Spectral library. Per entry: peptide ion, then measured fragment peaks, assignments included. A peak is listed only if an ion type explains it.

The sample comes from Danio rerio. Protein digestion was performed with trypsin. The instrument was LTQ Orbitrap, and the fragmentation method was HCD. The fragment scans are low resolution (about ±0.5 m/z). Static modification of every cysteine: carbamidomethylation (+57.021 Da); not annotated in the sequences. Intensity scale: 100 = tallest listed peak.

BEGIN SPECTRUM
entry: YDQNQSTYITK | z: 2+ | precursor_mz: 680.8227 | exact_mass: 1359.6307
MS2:
m/z=129.05 I=75 assignment=y1-H2O
m/z=147.10 I=32 assignment=y1
m/z=248.16 I=60 assignment=y2
m/z=389.05 I=27 assignment=b3-H2O
m/z=521.20 I=86 assignment=b4
m/z=524.25 I=54 assignment=y4
m/z=625.25 I=70 assignment=y5
m/z=712.45 I=65 assignment=y6
m/z=937.56 I=24 assignment=y8-NH3
m/z=954.39 I=100 assignment=y8
m/z=955.52 I=24 assignment=y8 13C
m/z=1065.54 I=64 assignment=y9-NH3
m/z=1082.55 I=63 assignment=y9
m/z=1179.73 I=13 assignment=y10-H2O
m/z=1180.51 I=15 assignment=y10-NH3
m/z=1186.45 I=18 assignment=a10
m/z=1214.42 I=12 assignment=b10
END SPECTRUM
Est. probability: 99%

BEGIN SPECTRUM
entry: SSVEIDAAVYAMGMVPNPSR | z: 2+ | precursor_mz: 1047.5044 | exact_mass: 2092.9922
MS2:
m/z=175.15 I=23 assignment=y1 or b2
m/z=256.19 I=41 assignment=b3-H2O
m/z=359.21 I=40 assignment=y3
m/z=385.28 I=22 assignment=b4-H2O
m/z=403.20 I=44 assignment=b4
m/z=456.21 I=27 assignment=y4-NH3
m/z=516.22 I=22 assignment=b5
m/z=570.30 I=100 assignment=y5
m/z=613.29 I=33 assignment=b6-H2O
m/z=702.41 I=30 assignment=b7
m/z=773.40 I=34 assignment=b8
m/z=857.46 I=83 assignment=y8
m/z=858.44 I=38 assignment=y8 13C
m/z=872.49 I=22 assignment=b9
m/z=988.39 I=72 assignment=y9
m/z=1059.53 I=60 assignment=y10
m/z=1222.57 I=58 assignment=y11
END SPECTRUM
Est. probability: 99%